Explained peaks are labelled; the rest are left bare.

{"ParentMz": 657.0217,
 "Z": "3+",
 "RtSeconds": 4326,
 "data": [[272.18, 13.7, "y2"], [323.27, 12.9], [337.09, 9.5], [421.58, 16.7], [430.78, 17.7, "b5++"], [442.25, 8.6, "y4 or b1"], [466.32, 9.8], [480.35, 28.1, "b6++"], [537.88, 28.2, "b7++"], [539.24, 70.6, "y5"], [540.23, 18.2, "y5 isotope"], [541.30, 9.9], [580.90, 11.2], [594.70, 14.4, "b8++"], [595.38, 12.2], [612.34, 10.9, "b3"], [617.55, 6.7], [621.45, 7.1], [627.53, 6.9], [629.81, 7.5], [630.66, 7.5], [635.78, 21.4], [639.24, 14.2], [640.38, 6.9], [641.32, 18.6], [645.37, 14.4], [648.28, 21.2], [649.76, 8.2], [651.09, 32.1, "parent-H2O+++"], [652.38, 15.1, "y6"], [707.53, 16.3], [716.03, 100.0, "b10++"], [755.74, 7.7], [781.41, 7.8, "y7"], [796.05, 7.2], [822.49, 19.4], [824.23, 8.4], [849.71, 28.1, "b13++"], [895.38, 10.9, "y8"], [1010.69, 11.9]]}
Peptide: (+304.21)-HVATM(+15.99)VDNELPGLPR [0.99]
Mods: a TMTpro tag on the N-terminus and oxidation on M5 | Monoisotopic mass: 1968.0423 Da | Error: +0.5 ppm | Matched intensity: 58% | Source protein: DNA-directed RNA polymerase II subunit RPB1 (Polr2a, P08775) | Position in protein: 313-327 | Precursor neutral mass: 1968.043 Da | Peptide ends: one end was not made by the enzyme

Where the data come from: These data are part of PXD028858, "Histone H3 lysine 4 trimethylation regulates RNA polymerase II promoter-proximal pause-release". The sample under study is from Mus musculus. Conditions of this sample: strain: E14 embryonic stem cells, DPY30-mAID; material: cells; extract: immunoprecipitate; mixed conditions: vehicle (DMSO) 0 h and auxin 8 h; anti-RNA polymerase II and IgG control pull-downs. Proteins were cut into peptides with trypsin. Precursors were fragmented using CID; instrument: Orbitrap Fusion Lumos. Low-resolution MS/MS; allow 0.5 m/z on fragment masses.